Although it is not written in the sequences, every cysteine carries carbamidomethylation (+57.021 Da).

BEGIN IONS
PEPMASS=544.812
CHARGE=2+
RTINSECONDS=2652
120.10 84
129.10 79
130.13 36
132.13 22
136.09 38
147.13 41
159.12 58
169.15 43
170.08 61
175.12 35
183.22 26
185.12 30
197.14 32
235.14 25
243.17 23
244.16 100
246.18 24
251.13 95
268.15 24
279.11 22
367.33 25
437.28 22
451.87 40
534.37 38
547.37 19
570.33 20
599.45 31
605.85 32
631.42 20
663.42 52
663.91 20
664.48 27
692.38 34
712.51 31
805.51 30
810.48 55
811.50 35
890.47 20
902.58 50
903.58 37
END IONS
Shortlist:
1) WPLELGFVK | 99%
Molecular formula: C55H81N11O12
Calculated monoisotopic mass: 1087.6066 Da
Explained intensity: 27%
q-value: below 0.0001
Species: Nitrosopumilus maritimus
Stretches of unproven order: E4-F7
Fragment assignments:
- 120.10: imm(F)
- 129.10: y_1-18
- 902.58: y_8
- 147.13: y_1
- 451.87: y_8(2+)
- 903.58: y_8 iso1
- 692.38: y_6
- 805.51: y_7
- 246.18: y_2

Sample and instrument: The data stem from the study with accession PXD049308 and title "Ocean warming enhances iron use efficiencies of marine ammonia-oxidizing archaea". The sample was taken from Nitrosopumilus maritimus SCM1. Sample conditions: strain: SCM1; material: whole cells; medium: trace metal clean medium with 1 mM ammonia. Protease used: trypsin. Recorded on Orbitrap Fusion. Fragment m/z values are accurate only to about 0.5.